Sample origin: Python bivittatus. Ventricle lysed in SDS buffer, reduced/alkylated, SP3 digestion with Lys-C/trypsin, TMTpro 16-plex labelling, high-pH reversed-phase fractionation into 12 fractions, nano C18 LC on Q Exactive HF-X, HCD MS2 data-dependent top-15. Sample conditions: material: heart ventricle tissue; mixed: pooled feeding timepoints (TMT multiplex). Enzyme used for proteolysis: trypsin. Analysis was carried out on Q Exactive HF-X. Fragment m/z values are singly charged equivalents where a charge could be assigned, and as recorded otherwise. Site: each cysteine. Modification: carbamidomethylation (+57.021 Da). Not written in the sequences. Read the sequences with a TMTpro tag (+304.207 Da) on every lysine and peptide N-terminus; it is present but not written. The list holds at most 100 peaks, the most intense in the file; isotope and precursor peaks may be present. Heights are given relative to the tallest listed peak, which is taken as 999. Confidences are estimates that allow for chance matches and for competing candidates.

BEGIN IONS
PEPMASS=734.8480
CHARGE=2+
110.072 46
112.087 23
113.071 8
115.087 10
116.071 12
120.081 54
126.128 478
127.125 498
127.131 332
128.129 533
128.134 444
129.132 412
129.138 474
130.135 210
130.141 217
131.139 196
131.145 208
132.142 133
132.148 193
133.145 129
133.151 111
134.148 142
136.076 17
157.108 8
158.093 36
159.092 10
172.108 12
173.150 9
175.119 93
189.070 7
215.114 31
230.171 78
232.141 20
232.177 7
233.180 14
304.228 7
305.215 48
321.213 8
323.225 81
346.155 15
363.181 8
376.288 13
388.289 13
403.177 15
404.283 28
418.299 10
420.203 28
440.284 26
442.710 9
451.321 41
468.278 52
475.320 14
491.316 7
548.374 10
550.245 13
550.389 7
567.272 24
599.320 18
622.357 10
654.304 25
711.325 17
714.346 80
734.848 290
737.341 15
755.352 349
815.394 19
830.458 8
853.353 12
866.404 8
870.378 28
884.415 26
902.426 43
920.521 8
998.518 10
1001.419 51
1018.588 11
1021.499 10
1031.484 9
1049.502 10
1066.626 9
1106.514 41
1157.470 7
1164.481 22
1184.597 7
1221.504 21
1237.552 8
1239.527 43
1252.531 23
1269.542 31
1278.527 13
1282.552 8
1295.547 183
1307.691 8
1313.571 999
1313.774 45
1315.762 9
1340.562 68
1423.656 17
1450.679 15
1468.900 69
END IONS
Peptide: YMDTSFGMGR
Probability correct: 0.99
Modifications: only the fixed ones; Elemental formula: C57[13C]7H98N14[15N]2O19S2; Calculated monoisotopic mass: 1467.6811 Da; Precursor mass error: +0.2 ppm; Intensity explained: 75%; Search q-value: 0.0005; Species: Python bivittatus; Precursor neutral mass: 1467.681 Da
Assigned peaks: immonium R-NH3 at 112.087; immonium F at 120.081; tag reporter at 126.128; tag reporter at 127.125; tag reporter at 127.131; tag reporter at 128.129; tag reporter at 128.134; tag reporter at 129.132; tag reporter at 129.138; tag reporter at 130.135; tag reporter at 130.141; tag reporter at 131.139; tag reporter at 131.145; tag reporter at 132.142; tag reporter at 132.148; tag reporter at 133.145; tag reporter at 133.151; tag reporter at 134.148; immonium Y at 136.076; y1-H2O at 157.108; y1-NH3 at 158.093; y1 at 175.119; y2-NH3 at 215.114; y2 at 232.141; intact tag at 305.215; y3-NH3 at 346.155; y3 at 363.181; y4-NH3 at 403.177; y4 at 420.203; a1 at 440.284; b1 at 468.278; y5-NH3 at 550.245; y5 at 567.272; b2 at 599.320; y6 at 654.304; b3 at 714.346; parent++ at 734.848; y7-H2O at 737.341; y7 at 755.352; b4 at 815.394; y8-NH3 at 853.353; y8 at 870.378; b5-H2O at 884.415; b5 at 902.426; y9 at 1001.419; a6 at 1021.499; b6-H2O at 1031.484; b6 at 1049.502; b7 at 1106.514; b8 at 1237.552